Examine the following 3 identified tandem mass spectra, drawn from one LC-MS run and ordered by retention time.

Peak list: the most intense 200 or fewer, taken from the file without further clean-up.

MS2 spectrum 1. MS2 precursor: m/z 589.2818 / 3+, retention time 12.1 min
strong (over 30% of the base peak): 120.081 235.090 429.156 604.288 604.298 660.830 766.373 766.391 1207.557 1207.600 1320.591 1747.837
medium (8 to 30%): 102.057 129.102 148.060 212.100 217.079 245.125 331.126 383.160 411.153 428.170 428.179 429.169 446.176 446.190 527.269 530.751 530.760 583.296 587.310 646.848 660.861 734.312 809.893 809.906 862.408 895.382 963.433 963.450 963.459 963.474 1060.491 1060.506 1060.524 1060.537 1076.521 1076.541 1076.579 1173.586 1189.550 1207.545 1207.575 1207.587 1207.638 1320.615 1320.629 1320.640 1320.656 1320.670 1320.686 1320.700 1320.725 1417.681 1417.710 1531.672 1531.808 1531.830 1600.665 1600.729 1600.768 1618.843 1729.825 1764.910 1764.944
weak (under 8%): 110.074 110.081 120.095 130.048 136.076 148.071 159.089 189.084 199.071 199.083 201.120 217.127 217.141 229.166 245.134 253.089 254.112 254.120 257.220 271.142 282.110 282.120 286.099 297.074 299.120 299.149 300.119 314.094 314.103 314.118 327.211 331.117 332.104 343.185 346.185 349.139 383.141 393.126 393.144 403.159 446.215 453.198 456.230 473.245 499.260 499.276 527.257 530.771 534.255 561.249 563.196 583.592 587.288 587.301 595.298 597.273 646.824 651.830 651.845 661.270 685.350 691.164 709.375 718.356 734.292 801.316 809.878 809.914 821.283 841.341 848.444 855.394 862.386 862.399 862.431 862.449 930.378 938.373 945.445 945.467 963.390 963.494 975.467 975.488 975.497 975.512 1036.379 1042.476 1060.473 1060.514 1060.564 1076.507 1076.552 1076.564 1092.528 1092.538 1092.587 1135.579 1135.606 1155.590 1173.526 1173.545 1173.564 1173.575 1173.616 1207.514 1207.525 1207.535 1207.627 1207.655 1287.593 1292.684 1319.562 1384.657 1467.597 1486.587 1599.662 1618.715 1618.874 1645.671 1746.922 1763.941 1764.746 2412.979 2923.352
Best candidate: FPTKERAFDDIPNSE (very likely)
Formula: C78H116N20O27; Calculated monoisotopic mass: 1764.8319 Da; Bonds covered: 7 of 14; Order taken from the database: F1-P2, T3-D9
Ion assignments: 120.081 = imm(F) | 130.048 = y1-H2O | 148.060 = y1 | 217.079 = y2-H2O | 235.090 = y2 | 245.125 = b2 | 331.126 = y3-H2O | 332.104 = y3-NH3 | 349.139 = y3 | 428.179 = y4-H2O | 429.156 = y4-NH3 | 446.190 = y4 | 604.288 = b10++ | 651.830 = b11-H2O++ | 660.830 = b11++ | 766.373 = b13++ | 809.893 = b14++ | 1092.538 = b9 | 1189.550 = b10-H2O | 1207.575 = b10 | 1320.656 = b11 | 1417.710 = b12 | 1600.768 = b14-H2O

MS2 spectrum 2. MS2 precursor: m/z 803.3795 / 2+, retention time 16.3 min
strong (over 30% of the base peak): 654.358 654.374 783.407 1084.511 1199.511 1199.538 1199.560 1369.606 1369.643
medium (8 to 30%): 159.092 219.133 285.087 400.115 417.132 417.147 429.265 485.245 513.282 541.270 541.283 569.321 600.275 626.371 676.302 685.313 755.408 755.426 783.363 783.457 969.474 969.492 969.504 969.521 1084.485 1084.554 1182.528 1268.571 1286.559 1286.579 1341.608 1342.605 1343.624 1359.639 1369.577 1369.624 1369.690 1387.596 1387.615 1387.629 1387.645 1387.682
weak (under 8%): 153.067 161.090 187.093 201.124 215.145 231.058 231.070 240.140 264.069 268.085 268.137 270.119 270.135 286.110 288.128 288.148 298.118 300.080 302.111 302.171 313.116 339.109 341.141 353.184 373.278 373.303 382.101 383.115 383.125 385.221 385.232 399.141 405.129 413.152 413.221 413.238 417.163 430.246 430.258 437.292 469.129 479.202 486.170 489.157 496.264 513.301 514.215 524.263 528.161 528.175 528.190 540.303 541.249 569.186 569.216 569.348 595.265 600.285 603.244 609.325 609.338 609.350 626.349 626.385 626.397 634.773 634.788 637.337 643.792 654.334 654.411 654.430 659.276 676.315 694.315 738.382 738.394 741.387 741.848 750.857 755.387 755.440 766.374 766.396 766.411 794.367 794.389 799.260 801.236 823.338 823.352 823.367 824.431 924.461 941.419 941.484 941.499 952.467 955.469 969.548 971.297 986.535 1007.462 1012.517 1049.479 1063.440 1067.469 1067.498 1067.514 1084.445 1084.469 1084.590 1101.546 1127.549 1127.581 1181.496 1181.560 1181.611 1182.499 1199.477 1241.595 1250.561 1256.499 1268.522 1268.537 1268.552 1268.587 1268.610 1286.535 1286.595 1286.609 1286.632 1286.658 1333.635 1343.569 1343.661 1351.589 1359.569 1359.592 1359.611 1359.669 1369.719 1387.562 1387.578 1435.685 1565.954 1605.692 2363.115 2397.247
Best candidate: RQQQLEWDDSTLS (near certain)
Formula: C67H104N20O26; Calculated monoisotopic mass: 1604.7431 Da; Bonds covered: 10 of 12; Order taken from the database: R1-Q3
Ion assignments: 159.092 = imm(W) | 201.124 = y2-H2O | 219.133 = y2 | 268.137 = b2-NH3 | 302.171 = y3-H2O | 385.232 = a3 | 413.221 = b3 | 485.245 = b7++ | 524.263 = b4-NH3 | 541.283 = b4 | 600.275 = b9++ | 626.371 = a5 | 634.788 = b10-H2O++ | 637.337 = b5-NH3 | 643.792 = b10++ | 654.374 = b5 | 685.313 = b11-H2O++ | 694.315 = b11++ | 741.848 = b12-H2O++ | 750.857 = b12++ | 755.408 = a6 | 766.374 = b6-NH3 | 783.407 = b6 | 794.367 = precursor-H2O++ | 823.338 = y7 | 952.467 = b7-NH3 | 969.492 = b7 | 1067.498 = b8-NH3 | 1084.511 = b8 | 1182.528 = b9-NH3 | 1199.538 = b9 | 1268.571 = b10-H2O | 1286.579 = b10 | 1369.606 = b11-H2O | 1387.629 = b11

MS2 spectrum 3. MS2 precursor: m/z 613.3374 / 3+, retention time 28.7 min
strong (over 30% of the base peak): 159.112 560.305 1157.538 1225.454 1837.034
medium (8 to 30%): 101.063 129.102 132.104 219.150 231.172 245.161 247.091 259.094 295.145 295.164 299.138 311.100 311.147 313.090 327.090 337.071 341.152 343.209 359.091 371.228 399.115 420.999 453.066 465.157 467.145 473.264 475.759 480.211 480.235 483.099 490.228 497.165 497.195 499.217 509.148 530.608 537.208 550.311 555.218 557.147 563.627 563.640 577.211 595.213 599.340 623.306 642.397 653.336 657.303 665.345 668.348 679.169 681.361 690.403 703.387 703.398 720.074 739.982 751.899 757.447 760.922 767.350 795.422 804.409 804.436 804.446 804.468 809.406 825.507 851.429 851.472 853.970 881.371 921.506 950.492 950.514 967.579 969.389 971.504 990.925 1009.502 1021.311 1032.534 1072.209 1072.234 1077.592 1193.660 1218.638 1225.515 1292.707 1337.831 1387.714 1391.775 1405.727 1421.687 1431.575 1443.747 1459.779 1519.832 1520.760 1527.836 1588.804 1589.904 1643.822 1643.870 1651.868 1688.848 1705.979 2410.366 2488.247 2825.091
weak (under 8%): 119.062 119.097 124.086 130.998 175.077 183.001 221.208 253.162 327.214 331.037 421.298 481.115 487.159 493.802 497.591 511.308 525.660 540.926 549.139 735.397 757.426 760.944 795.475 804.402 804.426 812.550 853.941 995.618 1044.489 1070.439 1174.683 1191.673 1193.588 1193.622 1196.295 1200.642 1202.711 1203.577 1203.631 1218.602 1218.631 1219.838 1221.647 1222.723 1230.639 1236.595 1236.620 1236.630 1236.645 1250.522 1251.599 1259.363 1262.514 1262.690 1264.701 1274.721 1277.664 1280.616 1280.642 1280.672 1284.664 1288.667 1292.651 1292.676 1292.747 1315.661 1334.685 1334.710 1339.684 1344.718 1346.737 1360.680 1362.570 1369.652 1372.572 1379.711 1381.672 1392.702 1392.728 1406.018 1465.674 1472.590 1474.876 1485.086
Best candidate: SVGKGAVHDVKDVLDSVL (very likely)
Formula: C80H136N22O27; Calculated monoisotopic mass: 1836.9945 Da; Bonds covered: 9 of 17; Order taken from the database: S1-V7, H8-D9, K11-D12
Ion assignments: 132.104 = y1 | 159.112 = a2 | 231.172 = y2 | 475.759 = b10++ | 599.340 = b7 | 703.387 = b14++ | 751.899 = b15-H2O++ | 760.922 = b15++ | 795.422 = b16-H2O++ | 804.436 = b16++ | 851.429 = b9 | 853.970 = b17++ | 950.514 = b10 | 1193.622 = b12 | 1221.647 = y11-H2O | 1292.707 = b13 | 1391.775 = y13-H2O | 1392.728 = y13-NH3

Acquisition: Sample origin: Homo sapiens. HLA-DQ-bound peptides were purified with an HLA-DQ-specific antibody from 16 HLA-homozygous B lymphoblastoid cell lines covering 14 frequent HLA-DQ molecules. The data were used to train and evaluate a peptide presentation predictor and to test whether trans-only HLA-DQ alpha/beta variants contribute to the HLA-DQ immunopeptidome. Each cell line's eluate was fractionated by reversed-phase HPLC, and each fraction was run separately. Recorded for this sample: run type: fraction series; strain: IHW09004; material: HLA-homozygous B lymphoblastoid cells; medium: RPMI with 15% fetal bovine serum and sodium pyruvate; extract: HLA-DQ-bound peptides (SPVL3 antibody affinity eluate); fraction: RP-HPLC fraction 20. The peptides under study were measured in the absence of a protease digestion step. Measurements were performed with TripleTOF 5600 as the instrument.